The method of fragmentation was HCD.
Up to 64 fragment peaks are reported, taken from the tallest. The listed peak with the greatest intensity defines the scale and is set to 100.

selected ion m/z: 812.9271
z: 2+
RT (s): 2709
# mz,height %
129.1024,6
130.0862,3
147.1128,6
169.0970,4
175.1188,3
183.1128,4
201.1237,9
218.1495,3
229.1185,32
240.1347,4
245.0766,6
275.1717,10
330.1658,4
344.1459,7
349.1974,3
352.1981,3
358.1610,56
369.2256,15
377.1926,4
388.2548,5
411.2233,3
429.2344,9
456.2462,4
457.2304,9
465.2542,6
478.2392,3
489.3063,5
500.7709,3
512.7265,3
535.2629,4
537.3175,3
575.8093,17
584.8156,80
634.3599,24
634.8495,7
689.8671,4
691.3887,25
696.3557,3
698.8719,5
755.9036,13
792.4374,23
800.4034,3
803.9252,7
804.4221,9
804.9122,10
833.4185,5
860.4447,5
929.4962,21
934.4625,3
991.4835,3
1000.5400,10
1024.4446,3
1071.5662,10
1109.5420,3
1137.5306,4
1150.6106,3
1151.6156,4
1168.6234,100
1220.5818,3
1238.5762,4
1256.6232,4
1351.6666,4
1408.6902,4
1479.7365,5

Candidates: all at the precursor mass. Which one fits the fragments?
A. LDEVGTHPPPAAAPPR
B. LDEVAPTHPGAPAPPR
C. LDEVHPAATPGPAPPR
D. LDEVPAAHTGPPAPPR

Candidate D.

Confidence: high, 99%
Ions assigned:
* 1168.6234 = y12
* 584.8156 = y12++
* 358.1610 = b3
* 229.1185 = b2
* 691.3887 = y7
* 634.3599 = y6
* 792.4374 = y8
* 929.4962 = y9
* 575.8093 = y12-H2O++
* 369.2256 = y3
* 1000.5400 = y10
* 1071.5662 = y11
* 457.2304 = b4
* 429.2344 = a4
* 201.1237 = a2
* 804.4221 = precursor-NH3++
* 344.1459 = DEV internal
* 803.9252 = precursor-H2O++
* 245.0766 = DE internal
* 465.2542 = y9++
* 833.4185 = b8
* 698.8719 = y14++
* 240.1347 = PAA internal
* 1256.6232 = b13
* 456.2462 = y9-H2O++
* 330.1658 = a3
* 377.1926 = PAAH internal
* 1151.6156 = y12-H2O M+1
* 169.0970 = PA internal
* 535.2629 = PAAHTG internal
* 689.8671 = y14-H2O++
* 991.4835 = b10
* 696.3557 = b7
* 478.2392 = PAAHT internal
* 537.3175 = y5
* 934.4625 = b9
* 175.1188 = y1
* 500.7709 = y10++
* 352.1981 = y3-NH3
* 1150.6106 = y12-H2O